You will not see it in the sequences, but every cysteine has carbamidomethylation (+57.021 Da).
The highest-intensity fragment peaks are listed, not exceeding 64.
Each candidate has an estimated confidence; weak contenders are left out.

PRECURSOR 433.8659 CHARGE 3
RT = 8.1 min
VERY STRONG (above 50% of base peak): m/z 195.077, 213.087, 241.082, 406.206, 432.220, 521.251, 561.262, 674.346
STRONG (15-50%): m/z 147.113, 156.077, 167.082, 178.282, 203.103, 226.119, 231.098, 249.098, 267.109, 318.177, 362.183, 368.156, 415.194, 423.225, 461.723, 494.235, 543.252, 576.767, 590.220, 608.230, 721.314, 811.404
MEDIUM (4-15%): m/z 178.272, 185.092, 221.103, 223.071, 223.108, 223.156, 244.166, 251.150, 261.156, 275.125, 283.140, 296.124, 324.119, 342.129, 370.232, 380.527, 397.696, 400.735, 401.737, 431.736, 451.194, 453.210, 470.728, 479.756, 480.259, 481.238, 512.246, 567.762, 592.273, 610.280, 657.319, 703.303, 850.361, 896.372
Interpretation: EETEHLENGNK, secure
Chemical formula: C52H82N16O23
Precursor mass error: +1.5 ppm
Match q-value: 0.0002
Protein match: Erbin (ERBIN, Q96RT1)
Position in protein: 802-812
Observed mass: 1298.576 Da
Order taken from the database: none
Matched peaks:
147.113 → y1
223.156 → int(HL-CO)
231.098 → a2
241.082 → b2-H2O
249.098 → int(EH-H2O)
251.150 → int(HL)
261.156 → y2
267.109 → int(EH)
318.177 → y3
342.129 → b3-H2O
368.156 → int(TEH)
397.696 → y7-NH3²⁺
406.206 → y7²⁺
415.194 → y4-NH3
432.220 → y4
461.723 → y8-H2O²⁺
470.728 → y8²⁺
481.238 → int(TEHL)
494.235 → int(HLEN)
512.246 → y9-H2O²⁺
521.251 → y9²⁺
543.252 → y5-H2O
561.262 → y5
576.767 → y10-H2O²⁺
608.230 → b5-H2O
657.319 → y6-NH3
674.346 → y6
721.314 → b6-H2O
811.404 → y7
850.361 → b7-H2O

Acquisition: Species in the dataset: Homo sapiens and Mus musculus. Conditions of this sample: genotype: JMJD5 wild type. Digestion protease: trypsin. Fragment spectra were generated by HCD and measured on Orbitrap Fusion Lumos.